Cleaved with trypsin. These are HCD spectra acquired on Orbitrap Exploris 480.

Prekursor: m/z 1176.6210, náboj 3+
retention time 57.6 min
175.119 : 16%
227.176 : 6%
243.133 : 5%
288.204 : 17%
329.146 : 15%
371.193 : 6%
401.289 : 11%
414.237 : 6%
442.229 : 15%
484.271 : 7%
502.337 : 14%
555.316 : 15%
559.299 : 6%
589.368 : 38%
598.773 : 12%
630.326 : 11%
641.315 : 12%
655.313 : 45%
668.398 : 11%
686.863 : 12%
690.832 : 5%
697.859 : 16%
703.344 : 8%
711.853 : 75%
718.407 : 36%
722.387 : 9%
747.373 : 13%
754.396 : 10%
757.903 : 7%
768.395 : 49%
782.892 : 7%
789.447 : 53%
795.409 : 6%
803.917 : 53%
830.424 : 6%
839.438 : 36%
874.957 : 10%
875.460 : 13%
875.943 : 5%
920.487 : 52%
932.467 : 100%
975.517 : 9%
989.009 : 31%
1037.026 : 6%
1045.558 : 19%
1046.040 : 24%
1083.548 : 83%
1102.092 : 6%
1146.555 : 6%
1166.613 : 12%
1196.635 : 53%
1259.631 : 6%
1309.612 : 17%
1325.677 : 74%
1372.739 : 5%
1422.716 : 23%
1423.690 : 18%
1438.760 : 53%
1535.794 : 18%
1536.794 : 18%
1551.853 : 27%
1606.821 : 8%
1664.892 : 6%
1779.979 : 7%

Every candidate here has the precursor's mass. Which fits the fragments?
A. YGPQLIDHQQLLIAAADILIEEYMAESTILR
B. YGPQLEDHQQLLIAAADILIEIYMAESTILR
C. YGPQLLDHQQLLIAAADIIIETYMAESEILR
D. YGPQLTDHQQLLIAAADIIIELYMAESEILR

Answer: B, YGPQLEDHQQLLIAAADILIEIYMAESTILR. A count of matched b and y ions gives 10 for A, 30 for B, 4 for C and 8 for D.

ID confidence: 99%
Peak labels:
ion	m/z
y_1	175.12
int. LL	227.18
int. LE	243.13
y_2	288.20
int. AAAD	329.15
int. QLE	371.19
y_3	401.29
y_4	502.34
y_5	589.37
b_10++	598.77
b_11++	655.31
b_12-NH3++	703.34
b_12++	711.85
y_6	718.41
b_13++	768.40
y_7	789.45
b_14-NH3++	795.41
b_14++	803.92
b_15-H2O++	830.42
b_15++	839.44
b_16++	874.96
b_16++ M+1	875.46
y_8	920.49
b_17++	932.47
b_18++	989.01
b_19-NH3++	1037.03
b_19++	1045.56
y_9	1083.55
b_20++	1102.09
b_21++	1166.61
y_10	1196.64
b_11	1309.61
y_11	1325.68
b_12	1422.72
y_12	1438.76
b_13	1535.79
b_13 M+1	1536.79
y_13	1551.85
b_14	1606.82
y_15	1779.98